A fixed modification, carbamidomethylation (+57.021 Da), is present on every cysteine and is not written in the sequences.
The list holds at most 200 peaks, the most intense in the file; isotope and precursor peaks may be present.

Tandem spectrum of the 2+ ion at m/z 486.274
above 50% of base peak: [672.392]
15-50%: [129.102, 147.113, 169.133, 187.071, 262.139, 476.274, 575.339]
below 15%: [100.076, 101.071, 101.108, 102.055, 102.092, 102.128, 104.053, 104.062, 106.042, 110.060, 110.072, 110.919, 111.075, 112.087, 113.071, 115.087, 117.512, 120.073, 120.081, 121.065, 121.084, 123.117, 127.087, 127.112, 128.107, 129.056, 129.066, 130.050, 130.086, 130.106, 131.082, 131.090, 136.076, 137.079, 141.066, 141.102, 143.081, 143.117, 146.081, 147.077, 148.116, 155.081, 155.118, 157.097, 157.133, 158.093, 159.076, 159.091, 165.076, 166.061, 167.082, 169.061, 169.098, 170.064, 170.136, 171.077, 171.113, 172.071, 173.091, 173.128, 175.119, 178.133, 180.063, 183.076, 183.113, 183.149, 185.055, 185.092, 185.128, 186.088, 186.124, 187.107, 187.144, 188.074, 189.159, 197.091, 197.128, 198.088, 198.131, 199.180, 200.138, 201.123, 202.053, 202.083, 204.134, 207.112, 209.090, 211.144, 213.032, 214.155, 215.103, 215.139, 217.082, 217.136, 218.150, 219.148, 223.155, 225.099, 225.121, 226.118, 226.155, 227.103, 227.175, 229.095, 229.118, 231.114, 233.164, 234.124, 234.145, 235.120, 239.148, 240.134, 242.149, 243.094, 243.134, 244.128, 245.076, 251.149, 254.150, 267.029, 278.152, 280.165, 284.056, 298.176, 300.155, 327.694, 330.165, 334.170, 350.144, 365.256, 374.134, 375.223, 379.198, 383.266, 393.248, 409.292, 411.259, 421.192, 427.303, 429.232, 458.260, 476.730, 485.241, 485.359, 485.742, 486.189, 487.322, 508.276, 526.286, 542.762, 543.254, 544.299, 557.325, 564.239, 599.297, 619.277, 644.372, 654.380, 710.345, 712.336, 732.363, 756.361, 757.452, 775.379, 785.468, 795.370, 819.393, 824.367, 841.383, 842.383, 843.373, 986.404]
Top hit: EGLPVTLDK - very high
Modified residues: none; Formula: C43H74N10O15; Bonds covered: 7 of 8; Source protein: RNA transcription, translation and transport factor protein (rtraf, Q7ZUH1); Residues: 175-183; Taxon: Danio rerio
Annotated peaks: y1 at 147.113, y2 at 262.139, y3 at 375.223, y4 at 476.274, y5 at 575.339, y6 at 672.392, b2 at 187.071, b3 at 300.155, y1-H2O at 129.102, y1-NH3 at 130.086, y2-H2O at 244.128, y4-H2O at 458.260, y5-H2O at 557.325, y6-H2O at 654.380, y6-H2O++ at 327.694, b2-H2O at 169.061, b4-H2O at 379.198, a1 at 102.055, a2 at 159.076, internal GL-CO at 143.117, internal PV-CO at 169.133, internal GL at 171.113, internal VT-CO at 173.128, internal VT-H2O at 183.113, internal LP-CO at 183.149, internal TL-CO at 187.144, internal PV at 197.128, internal VT at 201.123, internal LP at 211.144, internal TL at 215.139, internal LD at 229.118, internal PVT-H2O at 280.165, internal PVT at 298.176, internal TLD at 330.165, internal LPVT at 411.259, internal VTLD at 429.232, internal PVTLD at 526.286, imm K at 101.108, y1-H2O iso1 at 130.106, y1-NH3 iso1 at 131.090, y1 iso1 at 148.116, b2-H2O iso1 at 170.064, internal PV-CO iso1 at 170.136, b2 iso1 at 188.074, internal PV iso1 at 198.131

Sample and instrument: Species: Danio rerio. Experimental condition: material: larval heads. Enzyme used for proteolysis: trypsin. The instrument used was Q Exactive. The peak lists were processed by MaxQuant, which moves fragments of known charge to their 1+ m/z.